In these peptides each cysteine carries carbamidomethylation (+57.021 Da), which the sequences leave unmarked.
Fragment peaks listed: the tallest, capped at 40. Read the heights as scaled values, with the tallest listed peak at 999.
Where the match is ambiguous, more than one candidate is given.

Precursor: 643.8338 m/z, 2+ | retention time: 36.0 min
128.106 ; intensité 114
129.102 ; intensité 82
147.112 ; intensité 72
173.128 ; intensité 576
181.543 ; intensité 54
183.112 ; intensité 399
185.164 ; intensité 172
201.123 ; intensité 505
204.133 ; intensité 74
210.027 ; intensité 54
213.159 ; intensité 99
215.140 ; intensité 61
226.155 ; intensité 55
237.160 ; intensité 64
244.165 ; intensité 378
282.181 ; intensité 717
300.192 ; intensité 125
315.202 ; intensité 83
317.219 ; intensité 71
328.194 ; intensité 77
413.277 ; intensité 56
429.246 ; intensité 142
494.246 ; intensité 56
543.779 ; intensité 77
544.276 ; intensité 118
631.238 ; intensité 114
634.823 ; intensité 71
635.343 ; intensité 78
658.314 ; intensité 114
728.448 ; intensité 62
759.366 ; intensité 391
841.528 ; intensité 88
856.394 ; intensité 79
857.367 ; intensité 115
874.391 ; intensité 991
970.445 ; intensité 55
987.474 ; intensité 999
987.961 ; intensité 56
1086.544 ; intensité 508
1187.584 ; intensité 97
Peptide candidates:
1. VTVLDTNDNAPK (very strong, 99%)
Mods: none | Monoisotopic mass: 1285.6514 Da | Error: +1.3 ppm | Share of listed intensity explained: 88% | Bond coverage: 11 of 11 | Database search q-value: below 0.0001 | Protein match: Protocadherin-1 (PCDH1, Q08174) | Protein positions: 268-279 | Species: Homo sapiens | Neutral mass: 1285.653 Da | Residues the ladder does not order: none
Fragment assignments:
- 129.102: y1-H2O
- 147.112: y1
- 173.128: a2
- 183.112: b2-H2O
- 185.164: int(VL-CO)
- 201.123: b2
- 213.159: int(VL)
- 226.155: y2-H2O
- 244.165: y2
- 282.181: b3-H2O
- 300.192: b3
- 315.202: y3
- 413.277: b4
- 429.246: y4
- 494.246: y9²⁺
- 543.779: y10²⁺
- 544.276: y5
- 634.823: prec-H2O²⁺
- 658.314: y6
- 759.366: y7
- 856.394: y8-H2O
- 857.367: y8-NH3
- 874.391: y8
- 970.445: y9-NH3
- 987.474: y9
- 1086.544: y10
- 1187.584: y11

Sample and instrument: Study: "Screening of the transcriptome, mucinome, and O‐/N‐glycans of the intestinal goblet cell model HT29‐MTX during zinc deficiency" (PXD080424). Sample organism: Homo sapiens. The protease here was trypsin. Measured on Orbitrap Eclipse (HCD).